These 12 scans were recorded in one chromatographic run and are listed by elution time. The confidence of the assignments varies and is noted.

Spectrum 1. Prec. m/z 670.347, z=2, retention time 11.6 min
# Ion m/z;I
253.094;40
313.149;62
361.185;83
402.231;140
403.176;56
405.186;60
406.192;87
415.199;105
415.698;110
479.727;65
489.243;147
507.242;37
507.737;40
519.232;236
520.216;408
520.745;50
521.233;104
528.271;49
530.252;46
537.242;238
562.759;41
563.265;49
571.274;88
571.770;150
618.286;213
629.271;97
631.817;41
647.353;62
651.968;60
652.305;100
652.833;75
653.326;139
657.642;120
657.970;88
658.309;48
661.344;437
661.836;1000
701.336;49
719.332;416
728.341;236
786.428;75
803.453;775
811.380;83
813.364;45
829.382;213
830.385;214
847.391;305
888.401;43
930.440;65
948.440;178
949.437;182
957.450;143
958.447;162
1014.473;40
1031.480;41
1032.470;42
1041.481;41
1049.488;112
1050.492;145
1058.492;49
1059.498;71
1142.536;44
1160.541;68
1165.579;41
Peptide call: QGVHDPEFVRR 0.90
Monoisotopic mass: 1338.6793 Da
Neutral mass: 1338.679 Da
Peak annotations: {"402.231": "y6++", "405.186": "b4-NH3", "519.232": "b5-H2O", "520.216": "b5-NH3", "528.271": "y8++", "537.242": "b5", "661.344": "precursor-H2O++", "661.836": "precursor-NH3++", "786.428": "y6-NH3", "803.453": "y6", "1165.579": "b10"}
Probably mixed in: MDRPEVTQTTQTEQEGR (3+, m/z 669.31): y3 361.185, b3 403.176, y4 489.243, y5 618.286, b5 629.271, y6 719.332, b6 728.341, b7 829.382, y7 847.391, y8 948.440, b8 957.450, y9 1049.488, b9 1058.492

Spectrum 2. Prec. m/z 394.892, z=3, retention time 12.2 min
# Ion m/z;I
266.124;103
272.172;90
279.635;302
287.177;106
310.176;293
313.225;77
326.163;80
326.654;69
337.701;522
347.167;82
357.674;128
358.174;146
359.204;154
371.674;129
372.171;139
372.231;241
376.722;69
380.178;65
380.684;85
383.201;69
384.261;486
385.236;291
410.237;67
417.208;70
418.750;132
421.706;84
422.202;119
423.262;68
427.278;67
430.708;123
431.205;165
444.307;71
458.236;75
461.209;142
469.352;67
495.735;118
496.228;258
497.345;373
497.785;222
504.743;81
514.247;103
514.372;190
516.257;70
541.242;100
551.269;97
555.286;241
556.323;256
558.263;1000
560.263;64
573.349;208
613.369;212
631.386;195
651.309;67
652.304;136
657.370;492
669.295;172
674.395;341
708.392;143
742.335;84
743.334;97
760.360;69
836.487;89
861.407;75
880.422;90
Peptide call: KALALQPNDGR 0.99
Monoisotopic mass: 1181.6517 Da
Neutral mass: 1181.654 Da
Peak annotations: {"279.635": "y5++", "313.225": "b3", "347.167": "y3", "384.261": "b4", "410.237": "b8-NH3++", "418.750": "b8++", "461.209": "y4", "469.352": "a5", "497.345": "b5", "541.242": "y5-NH3", "558.263": "y5", "669.295": "y6-NH3", "836.487": "b8"}

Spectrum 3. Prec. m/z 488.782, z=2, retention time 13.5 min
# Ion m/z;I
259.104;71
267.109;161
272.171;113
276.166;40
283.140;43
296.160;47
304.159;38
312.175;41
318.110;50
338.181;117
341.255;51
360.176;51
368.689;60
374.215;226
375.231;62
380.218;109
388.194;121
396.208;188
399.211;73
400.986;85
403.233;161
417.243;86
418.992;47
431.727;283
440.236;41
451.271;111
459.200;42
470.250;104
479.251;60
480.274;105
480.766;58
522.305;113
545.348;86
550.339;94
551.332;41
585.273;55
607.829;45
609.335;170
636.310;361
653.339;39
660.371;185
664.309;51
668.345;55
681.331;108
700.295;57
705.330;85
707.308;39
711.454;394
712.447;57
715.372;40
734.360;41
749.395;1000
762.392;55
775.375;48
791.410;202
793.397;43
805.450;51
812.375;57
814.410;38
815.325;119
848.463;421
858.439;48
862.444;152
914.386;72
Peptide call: KVLFDQAR 0.90
Monoisotopic mass: 975.5502 Da
Neutral mass: 975.549 Da
Peak annotations: {"341.255": "b3", "374.215": "y3", "480.274": "precursor-NH3++", "636.310": "y5", "749.395": "y6", "848.463": "y7"}

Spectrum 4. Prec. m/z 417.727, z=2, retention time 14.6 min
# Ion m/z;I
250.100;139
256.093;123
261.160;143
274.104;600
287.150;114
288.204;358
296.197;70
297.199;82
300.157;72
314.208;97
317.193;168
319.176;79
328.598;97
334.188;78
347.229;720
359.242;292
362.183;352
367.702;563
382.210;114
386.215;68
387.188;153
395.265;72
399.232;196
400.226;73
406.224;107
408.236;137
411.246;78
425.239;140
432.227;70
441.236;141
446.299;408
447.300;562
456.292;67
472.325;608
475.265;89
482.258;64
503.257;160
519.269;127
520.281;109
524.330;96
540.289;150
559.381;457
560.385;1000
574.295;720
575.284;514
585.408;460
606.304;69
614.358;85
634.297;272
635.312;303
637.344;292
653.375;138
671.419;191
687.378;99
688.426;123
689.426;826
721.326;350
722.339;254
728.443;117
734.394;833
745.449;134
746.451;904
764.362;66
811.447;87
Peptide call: FLAADAAR 0.90
Monoisotopic mass: 833.4396 Da
Neutral mass: 833.439 Da
Peak annotations: {"261.160": "b2", "317.193": "y3", "503.257": "y5", "574.295": "y6", "687.378": "y7"}

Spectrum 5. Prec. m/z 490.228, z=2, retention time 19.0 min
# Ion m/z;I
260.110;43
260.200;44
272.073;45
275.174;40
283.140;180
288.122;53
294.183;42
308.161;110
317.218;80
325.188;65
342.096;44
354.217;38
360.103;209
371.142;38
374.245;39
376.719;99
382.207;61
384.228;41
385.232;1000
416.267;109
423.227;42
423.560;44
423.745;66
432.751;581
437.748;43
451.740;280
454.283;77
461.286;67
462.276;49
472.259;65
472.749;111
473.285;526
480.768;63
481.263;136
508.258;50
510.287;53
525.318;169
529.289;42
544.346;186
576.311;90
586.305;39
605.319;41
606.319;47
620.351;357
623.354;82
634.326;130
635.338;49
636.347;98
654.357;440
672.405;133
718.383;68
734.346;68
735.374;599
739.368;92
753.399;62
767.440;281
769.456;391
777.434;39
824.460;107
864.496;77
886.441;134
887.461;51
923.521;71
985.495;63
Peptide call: DEDFGGLAR 0.99
Monoisotopic mass: 978.4407 Da
Neutral mass: 978.441 Da
Peak annotations: {"342.096": "b3-H2O", "360.103": "b3", "416.267": "y4", "473.285": "y5", "620.351": "y6", "735.374": "y7"}

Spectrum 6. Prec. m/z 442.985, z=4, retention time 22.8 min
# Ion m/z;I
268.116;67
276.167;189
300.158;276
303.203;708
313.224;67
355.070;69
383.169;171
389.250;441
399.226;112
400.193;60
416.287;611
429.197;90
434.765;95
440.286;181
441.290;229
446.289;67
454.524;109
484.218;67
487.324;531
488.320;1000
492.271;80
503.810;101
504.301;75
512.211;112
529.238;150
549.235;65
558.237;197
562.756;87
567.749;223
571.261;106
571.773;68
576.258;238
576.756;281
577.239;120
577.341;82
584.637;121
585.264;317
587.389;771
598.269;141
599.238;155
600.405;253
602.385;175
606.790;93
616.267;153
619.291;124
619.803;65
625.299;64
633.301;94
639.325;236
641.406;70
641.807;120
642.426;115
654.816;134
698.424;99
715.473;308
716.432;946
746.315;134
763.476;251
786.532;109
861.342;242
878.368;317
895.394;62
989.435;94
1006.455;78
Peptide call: QRDESFDKYIALGVK 0.99
Monoisotopic mass: 1767.9155 Da
Neutral mass: 1767.911 Da
Peak annotations: {"303.203": "y3", "383.169": "b3-NH3", "400.193": "b3", "416.287": "y4", "446.289": "y8++", "487.324": "y5", "503.810": "y9++", "512.211": "b4-NH3", "529.238": "b4", "576.258": "b9-H2O++", "576.756": "b9-NH3++", "577.341": "y10++", "585.264": "b9++", "598.269": "b5-H2O", "599.238": "b5-NH3", "600.405": "y6", "616.267": "b5", "633.301": "b10-NH3++", "641.807": "b10++", "746.315": "b6-NH3", "763.476": "y7", "861.342": "b7-NH3", "878.368": "b7", "989.435": "b8-NH3", "1006.455": "b8"}
Probably mixed in: GLEVVLTR (2+, m/z 443.77): y2 276.167, b3 300.158, y3 389.250, b4 399.226, y4 488.320, y5 587.389, y6 716.432

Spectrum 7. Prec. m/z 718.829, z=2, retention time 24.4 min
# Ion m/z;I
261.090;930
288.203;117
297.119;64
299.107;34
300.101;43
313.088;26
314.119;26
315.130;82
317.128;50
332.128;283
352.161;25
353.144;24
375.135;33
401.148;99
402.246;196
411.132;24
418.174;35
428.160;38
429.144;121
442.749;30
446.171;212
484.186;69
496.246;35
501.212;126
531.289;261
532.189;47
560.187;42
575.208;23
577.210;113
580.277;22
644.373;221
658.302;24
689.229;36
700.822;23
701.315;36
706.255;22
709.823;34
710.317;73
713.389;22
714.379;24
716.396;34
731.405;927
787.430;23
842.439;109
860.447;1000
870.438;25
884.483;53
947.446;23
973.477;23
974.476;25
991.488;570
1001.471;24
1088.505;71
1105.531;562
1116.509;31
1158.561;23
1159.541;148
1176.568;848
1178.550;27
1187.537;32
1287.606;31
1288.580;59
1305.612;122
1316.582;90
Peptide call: MEANMESLENLR 0.99
Monoisotopic mass: 1435.6435 Da
Neutral mass: 1435.643 Da
Peak annotations: {"261.090": "b2", "288.203": "y2", "297.119": "EAN-H2O internal", "314.119": "b3-H2O", "315.130": "EAN internal", "317.128": "ANM internal", "332.128": "b3", "375.135": "NME internal", "402.246": "y3", "418.174": "a4", "428.160": "b4-H2O", "429.144": "b4-NH3", "446.171": "b4", "496.246": "y8++", "531.289": "y4", "560.187": "b5-NH3", "577.210": "b5", "580.277": "y10-NH3++", "644.373": "y5", "689.229": "b6-NH3", "706.255": "b6", "709.823": "precursor-H2O++", "710.317": "precursor-NH3++", "713.389": "y6-H2O", "714.379": "y6-NH3", "731.405": "y6", "842.439": "y7-H2O", "860.447": "y7", "973.477": "y8-H2O", "974.476": "y8-H2O isotope", "991.488": "y8", "1088.505": "y9-NH3", "1105.531": "y9", "1158.561": "y10-H2O", "1159.541": "y10-NH3", "1176.568": "y10", "1287.606": "y11-H2O", "1288.580": "y11-NH3", "1305.612": "y11"}

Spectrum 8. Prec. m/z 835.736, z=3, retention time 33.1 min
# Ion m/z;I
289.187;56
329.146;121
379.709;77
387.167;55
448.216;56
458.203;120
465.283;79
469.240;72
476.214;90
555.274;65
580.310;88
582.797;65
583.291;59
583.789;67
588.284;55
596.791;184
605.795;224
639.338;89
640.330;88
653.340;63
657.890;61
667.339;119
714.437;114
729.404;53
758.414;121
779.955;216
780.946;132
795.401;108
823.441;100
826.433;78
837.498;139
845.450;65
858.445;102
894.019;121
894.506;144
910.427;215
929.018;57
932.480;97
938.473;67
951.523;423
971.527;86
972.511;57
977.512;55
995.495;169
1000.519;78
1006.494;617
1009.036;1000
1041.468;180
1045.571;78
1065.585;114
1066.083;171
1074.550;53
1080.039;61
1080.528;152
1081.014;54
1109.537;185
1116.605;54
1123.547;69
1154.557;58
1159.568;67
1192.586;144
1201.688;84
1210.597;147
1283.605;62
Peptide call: TSASFPAGDKFLELMDQSGAYAAK 0.99
Monoisotopic mass: 2504.1893 Da
Neutral mass: 2504.186 Da
Peak annotations: {"289.187": "y3", "329.146": "b4-H2O", "469.240": "PAGDK internal", "476.214": "b5-H2O", "555.274": "b11++", "580.310": "y6", "667.339": "y7", "795.401": "y8", "910.427": "y9", "1006.494": "y19++", "1041.468": "y10", "1080.039": "y20++", "1109.537": "b11", "1123.547": "y21++", "1154.557": "y11", "1283.605": "y12"}

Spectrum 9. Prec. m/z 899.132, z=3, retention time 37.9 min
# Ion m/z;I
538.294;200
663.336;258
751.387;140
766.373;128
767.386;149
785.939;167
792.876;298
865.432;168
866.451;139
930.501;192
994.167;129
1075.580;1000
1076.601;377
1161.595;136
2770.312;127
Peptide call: AIYTDVPGIPYTTEVPLVGGLDYNK 0.60
Neutral mass: 2694.374 Da
Peak annotations: {"538.294": "y10++", "663.336": "b6", "766.373": "y7", "930.501": "b9", "1075.580": "y10"}

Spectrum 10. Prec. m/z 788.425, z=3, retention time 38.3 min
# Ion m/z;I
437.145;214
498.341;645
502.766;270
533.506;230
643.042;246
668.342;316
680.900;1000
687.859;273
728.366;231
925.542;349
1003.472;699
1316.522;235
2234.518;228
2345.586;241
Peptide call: KADSLLDEMPPQLDQAIPLLR 0.60
Neutral mass: 2362.253 Da
Peak annotations: {"498.341": "y4", "680.900": "y12++", "925.542": "y8", "1003.472": "b9"}

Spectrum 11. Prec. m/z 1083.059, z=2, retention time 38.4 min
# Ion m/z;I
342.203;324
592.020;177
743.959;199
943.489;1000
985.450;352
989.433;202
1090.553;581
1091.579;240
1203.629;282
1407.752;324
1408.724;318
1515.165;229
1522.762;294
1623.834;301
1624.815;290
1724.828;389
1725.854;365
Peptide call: VELVTTDGFLFPNDVLTER 0.90
Monoisotopic mass: 2164.1052 Da
Neutral mass: 2164.103 Da
Peak annotations: {"342.203": "b3", "943.489": "y8", "1090.553": "y9", "1203.629": "y10", "1407.752": "y12", "1522.762": "y13", "1724.828": "y15"}

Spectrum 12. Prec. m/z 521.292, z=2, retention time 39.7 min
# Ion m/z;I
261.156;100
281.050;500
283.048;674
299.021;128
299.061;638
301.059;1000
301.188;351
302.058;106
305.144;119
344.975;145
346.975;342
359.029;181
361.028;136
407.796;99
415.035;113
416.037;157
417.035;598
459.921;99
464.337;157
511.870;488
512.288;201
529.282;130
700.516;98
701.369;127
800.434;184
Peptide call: QLVTAPMPGK 0.90
Monoisotopic mass: 1040.5689 Da
Neutral mass: 1040.569 Da
Peak annotations: {"301.188": "y3", "512.288": "precursor-H2O++", "529.282": "y5", "701.369": "y7", "800.434": "y8"}

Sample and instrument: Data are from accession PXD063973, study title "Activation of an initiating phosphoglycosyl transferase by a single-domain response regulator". The biological material was derived from Myxococcus xanthus DK 1622. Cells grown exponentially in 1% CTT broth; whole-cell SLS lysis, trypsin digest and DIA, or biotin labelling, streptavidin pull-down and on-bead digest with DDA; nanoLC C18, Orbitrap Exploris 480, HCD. Sample details: strain: DK1622 background; material: cells. Digestion of the proteins employed trypsin. Tandem mass spectra were obtained on Orbitrap Exploris 480 by means of HCD fragmentation.